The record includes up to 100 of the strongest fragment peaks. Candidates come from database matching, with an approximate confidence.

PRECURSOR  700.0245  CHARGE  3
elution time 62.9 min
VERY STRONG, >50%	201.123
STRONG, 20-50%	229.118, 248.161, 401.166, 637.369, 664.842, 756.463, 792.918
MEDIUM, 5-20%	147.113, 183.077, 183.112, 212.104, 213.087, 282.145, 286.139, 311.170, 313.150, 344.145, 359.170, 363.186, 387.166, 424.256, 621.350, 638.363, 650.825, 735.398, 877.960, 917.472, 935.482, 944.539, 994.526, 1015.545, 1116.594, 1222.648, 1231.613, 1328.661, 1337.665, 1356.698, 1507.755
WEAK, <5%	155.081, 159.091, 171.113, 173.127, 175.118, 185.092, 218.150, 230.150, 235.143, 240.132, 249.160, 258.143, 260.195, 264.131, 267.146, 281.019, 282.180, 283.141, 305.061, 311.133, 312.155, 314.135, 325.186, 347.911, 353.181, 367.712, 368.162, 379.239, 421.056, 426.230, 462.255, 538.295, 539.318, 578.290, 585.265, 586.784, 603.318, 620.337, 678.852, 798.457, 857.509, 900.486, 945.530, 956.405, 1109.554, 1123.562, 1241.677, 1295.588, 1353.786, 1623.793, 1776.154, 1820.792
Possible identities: {"DLDGLDIDGQDRPILVDTK": 0.99}
Precursor error: -3.5 ppm; Matched intensity: 45%; Bonds covered: 11 of 18; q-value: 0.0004; Source protein: Amidohydrolase 3 domain-containing protein (SMACR_01410, A0A8S8ZXU6); Taxon: Sordaria macrospora; Precursor neutral mass: 2097.052 Da; Residues the ladder does not order: D1-L2, G9-L15
Interpreted peaks:
y1 147.11
y2 248.16
y3 363.19
y4 462.26
y11 1241.68
y11^2 621.35
y12 1356.70
y12^2 678.85
y13^2 735.40
y14^2 792.92
y16^2 877.96
y17^2 935.48
b2 229.12
b3 344.15
b4 401.17
y2-18 230.15
b12-18 1295.59
a2 201.12
internal GL 171.11
internal LDG 286.14

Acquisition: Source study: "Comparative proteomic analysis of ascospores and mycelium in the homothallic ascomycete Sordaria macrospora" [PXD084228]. This sample is of Sordaria macrospora origin. Recorded for this sample: genotype: wild type; medium: SWG medium. Protease: trypsin. The fragmentation method was HCD, and the measurements were made on Q Exactive HF.